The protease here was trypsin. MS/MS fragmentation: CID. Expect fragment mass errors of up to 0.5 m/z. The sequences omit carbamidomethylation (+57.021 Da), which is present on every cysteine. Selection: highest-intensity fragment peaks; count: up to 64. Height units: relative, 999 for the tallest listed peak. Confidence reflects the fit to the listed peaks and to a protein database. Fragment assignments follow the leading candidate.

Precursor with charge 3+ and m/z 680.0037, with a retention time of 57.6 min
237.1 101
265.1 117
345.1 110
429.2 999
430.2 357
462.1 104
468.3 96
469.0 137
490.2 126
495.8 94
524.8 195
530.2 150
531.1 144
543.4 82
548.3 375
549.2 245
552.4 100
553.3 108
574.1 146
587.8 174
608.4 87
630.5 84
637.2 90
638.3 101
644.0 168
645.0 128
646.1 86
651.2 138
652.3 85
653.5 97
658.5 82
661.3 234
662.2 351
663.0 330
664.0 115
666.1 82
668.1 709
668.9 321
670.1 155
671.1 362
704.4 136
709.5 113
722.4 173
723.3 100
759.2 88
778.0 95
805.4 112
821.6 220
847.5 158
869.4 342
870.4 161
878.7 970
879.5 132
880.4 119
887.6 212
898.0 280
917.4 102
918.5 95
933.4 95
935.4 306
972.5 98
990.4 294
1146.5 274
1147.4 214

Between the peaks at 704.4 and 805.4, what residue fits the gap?
The residue mass of threonine (T) is 101.0, which matches the gap of 101.0.

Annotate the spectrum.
{"878.7": "y17-18^2", "668.1": "b13^2", "935.4": "b9", "990.4": "y9", "898.0": "b17^2", "887.6": "y17^2", "524.8": "b10^2", "847.5": "b16^2", "704.4": "y6", "265.1": "b2", "709.5": "b14-18^2", "805.4": "y7", "345.1": "y3", "553.3": "b11^2", "237.1": "a2", "552.4": "y10^2", "468.3": "b9^2", "933.4": "y8", "495.8": "y9^2", "608.4": "b6 or b12-18^2", "658.5": "y12^2"}

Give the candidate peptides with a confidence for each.
TYNSAADLVLGQTTEETPK (0.99)

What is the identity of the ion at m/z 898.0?
The annotation at m/z 898.0 is b17^2, which stands for the first 17 residues (TYNSAADLVLGQTTEET), charge 2+.

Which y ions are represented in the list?
y3, y6, y7, y8, y9, y10, y12 and y17.

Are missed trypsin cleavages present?
None.

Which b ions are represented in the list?
b2, b9, b10, b11, b13, b16 and b17.